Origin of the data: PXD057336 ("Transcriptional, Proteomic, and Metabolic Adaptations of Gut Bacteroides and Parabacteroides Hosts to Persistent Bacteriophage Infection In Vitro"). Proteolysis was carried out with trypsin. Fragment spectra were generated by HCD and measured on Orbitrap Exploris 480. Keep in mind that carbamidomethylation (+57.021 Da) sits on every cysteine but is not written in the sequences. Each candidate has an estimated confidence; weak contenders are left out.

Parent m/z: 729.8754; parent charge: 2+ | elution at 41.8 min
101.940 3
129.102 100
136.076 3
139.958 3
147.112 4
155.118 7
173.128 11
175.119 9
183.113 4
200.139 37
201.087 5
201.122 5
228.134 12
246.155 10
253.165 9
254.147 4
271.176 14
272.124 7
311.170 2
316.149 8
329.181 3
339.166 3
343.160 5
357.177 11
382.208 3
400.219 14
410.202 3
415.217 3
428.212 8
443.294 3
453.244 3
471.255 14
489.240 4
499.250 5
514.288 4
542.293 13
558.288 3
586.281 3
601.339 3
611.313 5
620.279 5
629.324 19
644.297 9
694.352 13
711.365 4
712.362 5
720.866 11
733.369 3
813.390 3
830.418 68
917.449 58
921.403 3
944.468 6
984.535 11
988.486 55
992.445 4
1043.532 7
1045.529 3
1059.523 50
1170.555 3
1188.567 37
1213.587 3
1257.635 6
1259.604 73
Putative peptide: AKAEAASPLMNEAR
Posterior probability: 99%
Elemental formula: C60H103N19O21S | Matched intensity: 68% | Cleavages seen: 12 of 13 | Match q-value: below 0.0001 | Protein's organism: Bacteroides intestinalis | Stretches of unproven order: N11-E12
Marked peaks:
y1	175.119
b2-NH3	183.113
b2	200.139
int(AE)	201.087
y2	246.155
b3-H2O	253.165
b3-NH3	254.147
b3	271.176
int(AEA)	272.124
int(KAE-H2O)	311.170
int(KAE)	329.181
int(AEAA)	343.160
b4-H2O	382.208
b4	400.219
b5-H2O	453.244
b5	471.255
y4	489.240
b6	542.293
b7-H2O	611.313
y5	620.279
b7	629.324
y13(2+)	694.352
parent-H2O(2+)	720.866
y6	733.369
y7-NH3	813.390
y7	830.418
y8	917.449
y9	988.486
y10	1059.523
y11-H2O	1170.555
y11	1188.567
b12	1213.587
y12	1259.604